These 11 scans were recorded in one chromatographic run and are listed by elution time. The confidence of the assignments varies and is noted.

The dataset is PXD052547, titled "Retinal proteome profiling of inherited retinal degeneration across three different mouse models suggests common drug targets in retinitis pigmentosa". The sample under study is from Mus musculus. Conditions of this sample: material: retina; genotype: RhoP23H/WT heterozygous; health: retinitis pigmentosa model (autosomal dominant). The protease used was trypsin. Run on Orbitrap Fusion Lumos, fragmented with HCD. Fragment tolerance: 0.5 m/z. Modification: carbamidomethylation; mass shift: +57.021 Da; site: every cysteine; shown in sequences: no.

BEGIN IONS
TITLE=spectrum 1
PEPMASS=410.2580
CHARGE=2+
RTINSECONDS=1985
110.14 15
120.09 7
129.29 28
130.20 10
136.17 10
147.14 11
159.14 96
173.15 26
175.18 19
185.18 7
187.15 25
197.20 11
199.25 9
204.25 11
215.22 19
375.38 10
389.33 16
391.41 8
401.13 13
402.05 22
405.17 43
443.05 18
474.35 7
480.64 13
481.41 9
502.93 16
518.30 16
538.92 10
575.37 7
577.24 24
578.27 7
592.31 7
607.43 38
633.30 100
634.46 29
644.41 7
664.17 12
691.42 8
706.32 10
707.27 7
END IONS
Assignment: KVQFLGK
Posterior probability: 80%
Close rivals: none of these (20%)
Fragment matches:
y2-NH3+: 187.15
precursor-H2O++: 401.13
y1+: 147.14
y2+: 204.25
y6+: 691.42
y5-NH3+: 575.37
y5+: 592.31
imm. F: 120.09

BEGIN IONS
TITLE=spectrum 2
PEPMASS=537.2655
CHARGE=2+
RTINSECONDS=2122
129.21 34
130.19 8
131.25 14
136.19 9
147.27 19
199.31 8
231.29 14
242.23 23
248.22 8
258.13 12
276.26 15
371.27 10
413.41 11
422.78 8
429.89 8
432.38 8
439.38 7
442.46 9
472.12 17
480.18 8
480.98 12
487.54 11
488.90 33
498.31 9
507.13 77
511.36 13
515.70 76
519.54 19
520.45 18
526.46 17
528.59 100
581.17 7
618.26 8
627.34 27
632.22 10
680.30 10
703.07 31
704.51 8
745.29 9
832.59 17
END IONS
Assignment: unassigned

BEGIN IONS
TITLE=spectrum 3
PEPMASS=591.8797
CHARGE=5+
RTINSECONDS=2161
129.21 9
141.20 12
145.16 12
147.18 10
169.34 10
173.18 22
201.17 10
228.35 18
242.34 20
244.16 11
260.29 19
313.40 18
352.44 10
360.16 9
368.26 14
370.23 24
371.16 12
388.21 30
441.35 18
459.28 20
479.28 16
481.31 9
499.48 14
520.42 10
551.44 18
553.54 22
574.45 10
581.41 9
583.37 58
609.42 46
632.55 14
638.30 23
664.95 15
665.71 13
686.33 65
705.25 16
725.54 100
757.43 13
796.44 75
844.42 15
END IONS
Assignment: unknown

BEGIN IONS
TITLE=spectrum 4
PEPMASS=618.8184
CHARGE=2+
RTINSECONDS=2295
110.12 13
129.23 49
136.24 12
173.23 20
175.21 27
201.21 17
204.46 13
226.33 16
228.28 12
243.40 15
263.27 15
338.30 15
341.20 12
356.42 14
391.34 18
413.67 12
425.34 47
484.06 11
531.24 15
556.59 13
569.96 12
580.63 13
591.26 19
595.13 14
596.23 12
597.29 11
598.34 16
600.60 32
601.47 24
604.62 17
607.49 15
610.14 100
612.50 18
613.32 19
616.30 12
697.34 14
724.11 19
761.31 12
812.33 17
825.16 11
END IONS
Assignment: RANILEDSYR
Posterior probability: 60%
Close rivals: none of these (40%)
Fragment matches:
precursor-H2O++: 610.14
a1+: 129.23
y3+: 425.34
y1+: 175.21
b7+: 812.33
y2+: 338.30
b6+: 697.34
imm. Y: 136.24
b2+: 228.28

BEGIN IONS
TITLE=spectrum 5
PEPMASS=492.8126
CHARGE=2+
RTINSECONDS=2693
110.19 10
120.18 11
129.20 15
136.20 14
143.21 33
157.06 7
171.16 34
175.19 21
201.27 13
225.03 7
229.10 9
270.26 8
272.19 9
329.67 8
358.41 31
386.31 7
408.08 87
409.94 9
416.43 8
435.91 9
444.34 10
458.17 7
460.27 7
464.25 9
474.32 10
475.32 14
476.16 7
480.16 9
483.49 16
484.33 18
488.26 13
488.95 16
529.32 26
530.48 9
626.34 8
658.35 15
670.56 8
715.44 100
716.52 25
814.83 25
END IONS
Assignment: GLVGEIIKR
Posterior probability: 95%
Order taken from the database: I7-K8
Fragment matches:
y6+: 715.44
y7++: 408.08
b2+: 171.16
a2+: 143.21
y6++: 358.41
y4+: 529.32
y6+ M+1: 716.52
y1+: 175.19
y5+: 658.35
y8++: 464.25
y4+ M+1: 530.48
b3+: 270.26
y3+: 416.43
y5++: 329.67
y1-H2O+: 157.06

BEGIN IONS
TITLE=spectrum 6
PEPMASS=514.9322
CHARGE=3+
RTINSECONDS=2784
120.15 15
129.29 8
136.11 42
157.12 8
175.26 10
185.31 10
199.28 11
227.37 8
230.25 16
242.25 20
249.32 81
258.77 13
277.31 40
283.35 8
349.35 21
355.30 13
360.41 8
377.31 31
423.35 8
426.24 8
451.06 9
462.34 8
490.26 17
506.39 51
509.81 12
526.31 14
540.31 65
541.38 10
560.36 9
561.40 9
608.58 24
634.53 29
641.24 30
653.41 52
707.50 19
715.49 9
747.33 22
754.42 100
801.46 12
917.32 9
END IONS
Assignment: EEQHQLAVNAYLK
Posterior probability: 45%
Close rivals: none of these (55%)
Fragment matches:
b4-H2O+: 506.39
imm. Y: 136.11
y5+: 608.58
b6-H2O+: 747.33
y2-H2O+: 242.25
y6+ or y12++: 707.50
y3+: 423.35

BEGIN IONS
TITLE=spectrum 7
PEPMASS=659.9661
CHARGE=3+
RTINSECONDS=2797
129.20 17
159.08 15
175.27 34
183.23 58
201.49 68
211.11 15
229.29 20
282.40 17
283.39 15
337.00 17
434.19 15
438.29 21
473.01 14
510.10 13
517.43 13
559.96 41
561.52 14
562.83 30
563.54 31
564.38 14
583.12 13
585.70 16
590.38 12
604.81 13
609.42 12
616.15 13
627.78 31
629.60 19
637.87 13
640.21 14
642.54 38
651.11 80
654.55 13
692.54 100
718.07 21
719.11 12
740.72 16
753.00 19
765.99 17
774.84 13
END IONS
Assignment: no peptide assigned

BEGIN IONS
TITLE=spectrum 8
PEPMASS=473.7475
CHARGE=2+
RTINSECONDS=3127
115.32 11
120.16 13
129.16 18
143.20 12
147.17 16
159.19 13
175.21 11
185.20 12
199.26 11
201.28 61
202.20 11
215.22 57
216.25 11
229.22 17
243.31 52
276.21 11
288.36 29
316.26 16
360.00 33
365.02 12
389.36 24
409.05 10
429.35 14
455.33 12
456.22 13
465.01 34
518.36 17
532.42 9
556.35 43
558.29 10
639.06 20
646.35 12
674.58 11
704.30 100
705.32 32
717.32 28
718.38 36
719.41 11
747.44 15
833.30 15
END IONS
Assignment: IEWELEK
Posterior probability: 95%
Order taken from the database: none
Fragment matches:
y5+: 704.30
a2+: 215.22
b2+: 243.31
precursor-H2O++: 465.01
y5+ M+1: 705.32
y3+: 389.36
y1-H2O+: 129.16
y4+: 518.36
y1+: 147.17
y6+: 833.30
b3+: 429.35
imm. W: 159.19
y2+: 276.21
b4+: 558.29

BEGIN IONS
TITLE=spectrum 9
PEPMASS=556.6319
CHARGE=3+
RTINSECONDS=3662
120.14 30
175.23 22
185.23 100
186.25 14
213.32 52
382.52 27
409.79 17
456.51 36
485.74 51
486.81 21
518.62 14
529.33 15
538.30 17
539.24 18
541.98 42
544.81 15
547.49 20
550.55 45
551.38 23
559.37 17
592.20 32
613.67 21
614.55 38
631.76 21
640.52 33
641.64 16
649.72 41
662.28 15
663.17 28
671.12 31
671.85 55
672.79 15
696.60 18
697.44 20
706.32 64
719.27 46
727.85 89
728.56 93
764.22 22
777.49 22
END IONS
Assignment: unknown

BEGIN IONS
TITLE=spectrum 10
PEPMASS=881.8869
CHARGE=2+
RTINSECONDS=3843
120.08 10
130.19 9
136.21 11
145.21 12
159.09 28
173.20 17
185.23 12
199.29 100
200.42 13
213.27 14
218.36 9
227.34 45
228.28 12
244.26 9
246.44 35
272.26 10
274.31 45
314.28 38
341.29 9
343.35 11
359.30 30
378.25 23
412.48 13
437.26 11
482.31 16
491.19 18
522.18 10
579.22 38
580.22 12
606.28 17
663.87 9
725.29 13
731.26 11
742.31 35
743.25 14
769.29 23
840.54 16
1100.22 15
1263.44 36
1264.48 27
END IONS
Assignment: no peptide assigned

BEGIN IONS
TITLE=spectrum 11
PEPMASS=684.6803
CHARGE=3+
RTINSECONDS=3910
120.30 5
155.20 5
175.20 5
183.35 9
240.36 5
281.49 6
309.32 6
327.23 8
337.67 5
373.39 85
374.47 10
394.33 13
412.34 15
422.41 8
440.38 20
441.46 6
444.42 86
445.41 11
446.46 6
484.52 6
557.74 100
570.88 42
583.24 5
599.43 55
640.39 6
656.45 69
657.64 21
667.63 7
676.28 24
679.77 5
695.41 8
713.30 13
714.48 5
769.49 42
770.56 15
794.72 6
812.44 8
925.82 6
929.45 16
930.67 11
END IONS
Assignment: no peptide assigned